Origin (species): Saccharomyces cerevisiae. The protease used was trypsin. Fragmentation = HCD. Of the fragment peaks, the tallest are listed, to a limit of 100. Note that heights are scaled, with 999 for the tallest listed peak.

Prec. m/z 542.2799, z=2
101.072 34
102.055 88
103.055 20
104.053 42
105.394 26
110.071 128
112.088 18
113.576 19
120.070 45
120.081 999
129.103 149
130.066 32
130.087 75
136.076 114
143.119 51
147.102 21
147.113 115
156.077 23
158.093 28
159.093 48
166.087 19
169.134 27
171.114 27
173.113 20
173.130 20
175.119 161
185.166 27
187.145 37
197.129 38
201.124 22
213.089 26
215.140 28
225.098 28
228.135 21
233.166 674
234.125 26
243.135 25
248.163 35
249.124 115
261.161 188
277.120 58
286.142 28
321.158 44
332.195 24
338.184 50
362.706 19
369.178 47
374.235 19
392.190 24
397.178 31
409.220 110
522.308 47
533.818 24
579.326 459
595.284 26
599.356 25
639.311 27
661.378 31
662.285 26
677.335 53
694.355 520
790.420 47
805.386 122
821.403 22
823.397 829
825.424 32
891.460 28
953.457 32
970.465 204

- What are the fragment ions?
  y1 at 175.119, y2 at 338.184, y3 at 409.220, y4 at 522.308, y5 at 579.326, y6 at 694.355, y7 at 823.397, y8 at 970.465, b2 at 261.161, y1-NH3 at 158.093, y2-NH3 at 321.158, y3-NH3 at 392.190, y7-H2O at 805.386, a2 at 233.166, int(GL-CO) at 143.119, int(GL) at 171.114, int(FE-CO) at 249.124, int(FE) at 277.120, int(N[Deamidated]GL) at 286.142, imm. E at 102.055, imm. R-NH3 at 112.088, imm. F at 120.081, imm. Y at 136.076

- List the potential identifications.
  LFEN[Deamidated]GLAYR
Probability correct: 0.99
Lower-ranked matches: -

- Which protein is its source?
  Leucine--tRNA ligase, mitochondrial (NAM2, P11325), residues 157 to 165.

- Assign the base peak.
  What appears at m/z 120.081 is imm. F, namely the immonium ion of phenylalanine.

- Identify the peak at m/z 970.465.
  m/z 970.465 corresponds to y8, i.e. the last 8 residues (FENGLAYR), charge 1+.

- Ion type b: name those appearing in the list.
  b2.